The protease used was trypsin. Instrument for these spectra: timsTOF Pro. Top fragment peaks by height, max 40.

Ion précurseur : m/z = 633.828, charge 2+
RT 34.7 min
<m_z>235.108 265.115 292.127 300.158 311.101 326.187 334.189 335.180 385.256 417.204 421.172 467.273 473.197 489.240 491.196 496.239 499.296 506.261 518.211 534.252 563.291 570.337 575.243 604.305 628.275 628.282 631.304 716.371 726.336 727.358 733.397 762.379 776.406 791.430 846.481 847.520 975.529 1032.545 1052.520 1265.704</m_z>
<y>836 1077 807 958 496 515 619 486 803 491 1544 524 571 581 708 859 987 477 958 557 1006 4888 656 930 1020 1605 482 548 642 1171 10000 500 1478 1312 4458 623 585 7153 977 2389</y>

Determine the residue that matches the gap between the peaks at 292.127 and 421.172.
The peaks are 129.045 apart, matching glutamate (E) with residue mass 129.043.

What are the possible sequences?
AYGELYANLPR
Certainty: secure
Lower-ranked matches: nothing close

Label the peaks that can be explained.
b(2): 235.108
b(3): 292.127
internal GEL: 300.158
y(3): 385.256
b(4): 421.172
y(4): 499.296
a(5): 506.261
b(5): 534.252
y(5): 570.337
y(6)-NH3: 716.371
y(6): 733.397
y(7): 846.481
y(8): 975.529
y(9): 1032.545

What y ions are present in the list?
y3, y4, y5, y6, y7, y8 and y9.